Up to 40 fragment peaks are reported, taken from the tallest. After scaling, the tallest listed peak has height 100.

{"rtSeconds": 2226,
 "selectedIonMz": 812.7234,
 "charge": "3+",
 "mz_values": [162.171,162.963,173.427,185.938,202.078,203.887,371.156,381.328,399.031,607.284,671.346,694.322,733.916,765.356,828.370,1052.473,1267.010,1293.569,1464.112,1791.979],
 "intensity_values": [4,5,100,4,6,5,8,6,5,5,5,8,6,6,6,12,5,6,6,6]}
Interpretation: AIPSADLSEQISTAGTEASGTGNMK
Match probability: 60%
Also possible: nothing close
Observed mass: 2435.148 Da
Assignments: y_6 (607.284); y_7 (694.322); y_8 (765.356); y_11 (1052.473); y_14-18 (1293.569)

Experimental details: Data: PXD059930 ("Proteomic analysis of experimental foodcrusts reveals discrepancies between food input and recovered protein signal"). Protein cleavage by trypsin. Peptides were fragmented with HCD and the spectra were recorded on Orbitrap Fusion.